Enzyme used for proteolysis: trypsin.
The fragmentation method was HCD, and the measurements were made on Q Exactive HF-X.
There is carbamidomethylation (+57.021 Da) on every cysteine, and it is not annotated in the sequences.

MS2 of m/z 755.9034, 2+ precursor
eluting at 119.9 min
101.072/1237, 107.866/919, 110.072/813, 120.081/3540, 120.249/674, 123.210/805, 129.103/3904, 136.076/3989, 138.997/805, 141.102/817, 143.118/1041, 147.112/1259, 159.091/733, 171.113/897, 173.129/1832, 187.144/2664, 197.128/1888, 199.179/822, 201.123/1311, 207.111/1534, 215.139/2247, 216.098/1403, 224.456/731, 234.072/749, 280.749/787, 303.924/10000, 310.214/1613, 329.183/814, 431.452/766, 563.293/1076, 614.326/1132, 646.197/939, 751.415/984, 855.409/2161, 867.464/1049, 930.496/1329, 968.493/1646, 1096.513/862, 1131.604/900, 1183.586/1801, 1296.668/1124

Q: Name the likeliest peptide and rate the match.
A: LTLSQIYEWMVK
Confidence: 0.99

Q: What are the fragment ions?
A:
  101.072 imm. Q
  129.103 y1-H2O
  136.076 imm. Y
  147.112 y1
  159.091 imm. W
  187.144 a2
  197.128 b2-H2O
  215.139 b2
  310.214 b3-H2O
  329.183 internal LSQ
  855.409 y6
  930.496 b8-H2O
  968.493 y7
  1183.586 y9
  1296.668 y10